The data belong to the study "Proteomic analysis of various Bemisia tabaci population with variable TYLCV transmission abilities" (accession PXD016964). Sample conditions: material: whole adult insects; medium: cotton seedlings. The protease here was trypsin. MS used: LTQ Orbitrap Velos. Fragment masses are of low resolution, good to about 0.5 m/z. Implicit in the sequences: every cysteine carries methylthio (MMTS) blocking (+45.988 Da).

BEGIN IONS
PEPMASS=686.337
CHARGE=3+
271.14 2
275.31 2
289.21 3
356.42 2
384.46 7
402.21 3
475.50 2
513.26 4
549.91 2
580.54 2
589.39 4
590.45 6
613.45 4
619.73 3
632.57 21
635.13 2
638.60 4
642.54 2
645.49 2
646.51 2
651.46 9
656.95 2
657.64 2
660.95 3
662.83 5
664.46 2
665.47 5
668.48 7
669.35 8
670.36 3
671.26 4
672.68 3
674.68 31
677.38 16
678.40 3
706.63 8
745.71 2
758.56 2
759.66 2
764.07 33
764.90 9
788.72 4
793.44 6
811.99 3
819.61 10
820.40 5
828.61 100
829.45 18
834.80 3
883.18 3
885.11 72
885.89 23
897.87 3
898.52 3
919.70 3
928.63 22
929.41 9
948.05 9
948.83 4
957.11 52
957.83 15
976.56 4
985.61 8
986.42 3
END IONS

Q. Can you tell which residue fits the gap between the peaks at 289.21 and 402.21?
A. The observed gap, 113.00, agrees with the residue mass of leucine or isoleucine (L/I), 113.08.

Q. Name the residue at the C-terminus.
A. Lysine, K.

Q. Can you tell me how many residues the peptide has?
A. 19 residues long.

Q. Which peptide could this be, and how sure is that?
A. SGGSLEDSFLDEGFLLDKK (near certain)

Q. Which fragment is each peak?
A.
mz,ion
275.31,y2
589.39,y10++
662.83,y11++
764.07,y13++
828.61,y14++
885.11,y15++
928.63,y16++
957.11,y17++
985.61,y18++
289.21,b4
402.21,b5
819.61,y14-H2O++
632.57,y17-H2O+++
651.46,y18-H2O+++
271.14,b4-H2O
513.26,b6-H2O

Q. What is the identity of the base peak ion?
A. m/z 828.61 is y14++: the last 14 residues (EDSFLDEGFLLDKK), charge 2+.